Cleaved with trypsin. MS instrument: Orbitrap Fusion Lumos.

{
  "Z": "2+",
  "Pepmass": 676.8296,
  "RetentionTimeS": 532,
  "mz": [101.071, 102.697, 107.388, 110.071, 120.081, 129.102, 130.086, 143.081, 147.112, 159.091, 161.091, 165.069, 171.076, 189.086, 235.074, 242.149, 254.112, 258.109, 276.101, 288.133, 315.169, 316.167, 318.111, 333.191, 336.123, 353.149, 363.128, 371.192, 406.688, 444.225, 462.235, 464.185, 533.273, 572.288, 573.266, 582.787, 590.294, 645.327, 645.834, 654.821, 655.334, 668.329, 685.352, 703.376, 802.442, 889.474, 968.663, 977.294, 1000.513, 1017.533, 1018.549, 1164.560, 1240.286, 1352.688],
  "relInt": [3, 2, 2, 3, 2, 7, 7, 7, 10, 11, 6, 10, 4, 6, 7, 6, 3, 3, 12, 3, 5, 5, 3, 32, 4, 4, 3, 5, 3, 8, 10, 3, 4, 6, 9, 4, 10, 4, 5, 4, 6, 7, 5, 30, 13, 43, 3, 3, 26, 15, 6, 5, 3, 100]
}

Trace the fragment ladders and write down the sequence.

The neutral mass is 1351.645 Da for the 2+ precursor at m/z 676.8296.

Here is the y series, read from the C-terminus and starting from water plus a proton (19.018):
y1 147.112: +128.094 = K
y2 333.191: +186.079 = W
y3 462.235: +129.044 = E
y4 590.294: +128.059 = Q
y5 703.376: +113.082 = L/I
y6 802.442: +99.066 = V
y7 889.474: +87.032 = S
y8 1017.533: +128.059 = Q
y9 1164.560: +147.027 = M(+15.99)
What remains between the final y ion and the whole peptide (MH+)? 188.09 = a gap that fits S + T (order open)

Beginning at a proton (1.007), read the b ions from the N-terminus:
b2 189.086: +188.079 = a gap that fits G + M, or S + T (order open)
b3 336.123: +147.037 = M(+15.99)
b4 464.185: +128.062 = Q

Reading, N- to C-terminus: {188.079}M[Oxidation]QSVLQEWK (unresolved stretches are given as masses). Leu and Ile weigh the same, so both are written L.

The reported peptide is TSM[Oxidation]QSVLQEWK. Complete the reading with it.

TS accounts for the 188.079 gap (calc. 188.080).
Its calculated mass is 1351.644 Da, and the precursor gives 1351.645.

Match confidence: 99%
Assignments: 147.112 is y(1) +K, 333.191 is y(2) +W, 462.235 is y(3) +E, 590.294 is y(4) +Q, 703.376 is y(5) +L, 802.442 is y(6) +V, 889.474 is y(7) +S, 1017.533 is y(8) +Q, 1164.560 is y(9) +M[Oxidation], 582.787 is y(9)^2+, 189.086 is b(2) +TS, 336.123 is b(3) +M[Oxidation], 464.185 is b(4) +Q, 129.102 is y(1)-H2O, 130.086 is y(1)-NH3, 316.167 is y(2)-NH3, 444.225 is y(3)-H2O, 573.266 is y(4)-NH3, 1000.513 is y(8)-NH3, 171.076 is b(2)-H2O, 318.111 is b(3)-H2O, 161.091 is a(2), 235.074 is internal SM[Oxidation], 242.149 is internal LQ, 258.109 is internal QE, 276.101 is internal M[Oxidation]Q, 371.192 is internal LQE, 101.071 is imm Q, 159.091 is imm W